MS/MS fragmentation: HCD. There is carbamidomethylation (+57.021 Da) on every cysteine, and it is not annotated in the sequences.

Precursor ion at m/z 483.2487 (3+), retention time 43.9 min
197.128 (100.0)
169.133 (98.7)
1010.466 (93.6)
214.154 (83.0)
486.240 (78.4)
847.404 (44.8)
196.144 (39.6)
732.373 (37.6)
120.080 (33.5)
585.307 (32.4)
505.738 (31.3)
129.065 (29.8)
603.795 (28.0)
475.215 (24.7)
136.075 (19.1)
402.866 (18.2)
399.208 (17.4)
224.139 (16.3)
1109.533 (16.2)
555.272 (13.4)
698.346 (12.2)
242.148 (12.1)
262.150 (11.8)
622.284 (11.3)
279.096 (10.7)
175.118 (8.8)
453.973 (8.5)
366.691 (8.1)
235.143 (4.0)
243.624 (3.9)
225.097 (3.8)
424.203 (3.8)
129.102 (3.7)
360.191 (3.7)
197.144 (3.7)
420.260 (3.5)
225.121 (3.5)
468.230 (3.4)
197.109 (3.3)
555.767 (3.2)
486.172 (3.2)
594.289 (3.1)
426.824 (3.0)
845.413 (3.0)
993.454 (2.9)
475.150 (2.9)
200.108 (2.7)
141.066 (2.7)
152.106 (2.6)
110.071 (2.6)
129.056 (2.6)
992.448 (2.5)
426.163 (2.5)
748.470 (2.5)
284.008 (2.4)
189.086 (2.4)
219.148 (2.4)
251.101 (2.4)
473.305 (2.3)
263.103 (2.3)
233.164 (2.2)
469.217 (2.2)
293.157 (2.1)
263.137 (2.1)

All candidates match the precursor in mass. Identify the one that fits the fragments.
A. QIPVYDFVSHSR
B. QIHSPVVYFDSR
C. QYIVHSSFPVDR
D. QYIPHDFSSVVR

Best fit: A

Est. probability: 99%
Annotated peaks: Imm-H at 110.071, Imm-F at 120.080, Imm-Y at 136.075, internal-PV-CO at 169.133, y1+ at 175.118, internal-PV at 197.128, y3++ at 200.108, a2+ at 214.154, b2-H2O+ at 224.139, internal-SH at 225.097, b2-NH3+ at 225.121, internal-VY-CO at 235.143, b2+ at 242.148, y4++ at 243.624, internal-YD-CO at 251.101, y2+ at 262.150, internal-DF at 263.103, internal-VY at 263.137, internal-YD at 279.096, y5++ at 293.157, internal-PVY at 360.191, y6++ at 366.691, y3+ at 399.208, y10+++ at 402.866, b4-H2O+ at 420.260, y7++ at 424.203, internal-YDF at 426.163, y4-H2O+ at 468.230, y4-NH3+ at 469.217, internal-PVYD at 475.215, y4+ at 486.240, y8++ at 505.738, y9++ at 555.272, y5+ at 585.307, y10++ at 603.795, internal-PVYDF at 622.284, b6-H2O+ at 698.346, y6+ at 732.373, b7-H2O+ at 845.413, y7+ at 847.404, y8-H2O+ at 992.448, y8-H2O+ isotope at 993.454, y8+ at 1010.466, y9+ at 1109.533